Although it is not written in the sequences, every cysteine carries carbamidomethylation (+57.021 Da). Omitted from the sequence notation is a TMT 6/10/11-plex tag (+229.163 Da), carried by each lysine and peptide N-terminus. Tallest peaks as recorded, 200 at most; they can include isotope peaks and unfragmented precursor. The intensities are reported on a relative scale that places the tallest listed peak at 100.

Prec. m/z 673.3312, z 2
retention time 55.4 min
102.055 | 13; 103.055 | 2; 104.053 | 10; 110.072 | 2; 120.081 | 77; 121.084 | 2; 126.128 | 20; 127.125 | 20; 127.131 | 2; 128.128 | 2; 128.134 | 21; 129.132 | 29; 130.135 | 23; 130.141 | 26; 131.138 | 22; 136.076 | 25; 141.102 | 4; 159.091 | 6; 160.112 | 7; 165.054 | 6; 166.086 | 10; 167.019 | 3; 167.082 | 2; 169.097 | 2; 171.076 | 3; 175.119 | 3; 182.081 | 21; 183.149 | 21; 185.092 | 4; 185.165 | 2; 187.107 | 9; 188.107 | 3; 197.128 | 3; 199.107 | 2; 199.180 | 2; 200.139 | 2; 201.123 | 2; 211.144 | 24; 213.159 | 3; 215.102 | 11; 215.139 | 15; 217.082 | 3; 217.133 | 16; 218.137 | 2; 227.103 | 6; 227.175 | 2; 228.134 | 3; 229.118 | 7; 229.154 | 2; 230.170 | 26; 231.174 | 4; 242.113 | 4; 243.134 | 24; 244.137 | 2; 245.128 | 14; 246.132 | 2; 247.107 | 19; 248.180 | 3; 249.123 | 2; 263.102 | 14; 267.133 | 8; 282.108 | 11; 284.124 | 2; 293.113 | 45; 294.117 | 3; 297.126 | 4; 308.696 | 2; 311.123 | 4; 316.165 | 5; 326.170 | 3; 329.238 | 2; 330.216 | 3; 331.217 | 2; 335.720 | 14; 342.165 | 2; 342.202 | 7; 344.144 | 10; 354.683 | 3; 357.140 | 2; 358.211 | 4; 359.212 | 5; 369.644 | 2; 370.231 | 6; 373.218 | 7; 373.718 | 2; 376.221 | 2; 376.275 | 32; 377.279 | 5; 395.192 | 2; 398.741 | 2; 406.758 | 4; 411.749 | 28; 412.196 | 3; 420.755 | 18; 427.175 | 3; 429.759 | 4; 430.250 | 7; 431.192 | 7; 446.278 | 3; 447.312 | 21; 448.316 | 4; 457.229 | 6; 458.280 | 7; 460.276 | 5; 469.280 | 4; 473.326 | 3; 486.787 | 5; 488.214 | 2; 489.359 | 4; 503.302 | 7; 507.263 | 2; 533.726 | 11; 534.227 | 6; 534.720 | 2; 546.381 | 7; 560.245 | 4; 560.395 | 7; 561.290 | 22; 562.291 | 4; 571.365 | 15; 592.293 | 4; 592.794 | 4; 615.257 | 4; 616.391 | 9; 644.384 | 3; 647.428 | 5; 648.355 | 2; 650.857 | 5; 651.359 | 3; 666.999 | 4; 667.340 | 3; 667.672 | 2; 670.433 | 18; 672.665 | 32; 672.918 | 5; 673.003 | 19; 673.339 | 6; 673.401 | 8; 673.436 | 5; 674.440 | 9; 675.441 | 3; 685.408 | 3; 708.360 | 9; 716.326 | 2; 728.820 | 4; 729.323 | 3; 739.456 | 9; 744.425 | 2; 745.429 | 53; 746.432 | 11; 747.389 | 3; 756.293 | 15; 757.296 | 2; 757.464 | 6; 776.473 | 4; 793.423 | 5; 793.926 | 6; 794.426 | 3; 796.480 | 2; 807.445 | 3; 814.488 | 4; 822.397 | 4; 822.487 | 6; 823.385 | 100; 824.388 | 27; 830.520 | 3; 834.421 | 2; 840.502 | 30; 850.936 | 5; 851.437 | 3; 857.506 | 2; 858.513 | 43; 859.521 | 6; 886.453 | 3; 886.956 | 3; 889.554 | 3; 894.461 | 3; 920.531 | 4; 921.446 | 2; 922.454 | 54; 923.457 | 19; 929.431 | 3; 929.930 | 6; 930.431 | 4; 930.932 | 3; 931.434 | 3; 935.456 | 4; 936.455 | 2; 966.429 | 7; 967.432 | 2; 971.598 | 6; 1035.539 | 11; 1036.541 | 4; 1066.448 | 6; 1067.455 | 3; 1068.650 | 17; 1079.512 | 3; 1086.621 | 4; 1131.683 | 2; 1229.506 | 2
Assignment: EAMFDVLEY
Certainty: 99%
Elemental formula: C59[13C]4H93N10[15N]O19S | Theoretical neutral mass: 1344.6474 Da | Explained intensity: 38% | Bonds covered: 8 of 8 | Source protein: succinate dehydrogenase (DQK91_19490, A0A6P1ZEP4) | Observed mass: 1344.648 Da | Cleavage: one end was not made by the enzyme
Identified fragments:
182.081 → y(1)
311.123 → y(2)
359.212 → b(1)
430.250 → b(2)
561.290 → b(3)
708.360 → b(4)
823.385 → b(5)
922.454 → b(6)
1035.539 → b(7)
293.113 → y(2)-H2O
894.461 → a(6)
342.202 → internal-VLE
457.229 → internal-DVLE
102.055 → imm E
104.053 → imm M
120.081 → imm F
136.076 → imm Y
230.170 → cleaved tag
126.128 → tag reporter
127.125 → tag reporter
127.131 → tag reporter
128.128 → tag reporter
128.134 → tag reporter
129.132 → tag reporter
130.135 → tag reporter
130.141 → tag reporter
131.138 → tag reporter
121.084 → imm F iso1
231.174 → cleaved tag iso1
294.117 → y(2)-H2O iso1
562.291 → b(3) iso1
824.388 → b(5) iso1
923.457 → b(6) iso1
1036.541 → b(7) iso1

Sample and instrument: This one is from Oceanidesulfovibrio marinus. Conditions of this sample: run type: fraction series; strain: CS1; material: cells. Enzyme used for proteolysis: trypsin. Fragmentation: HCD; instrument: Q Exactive Plus.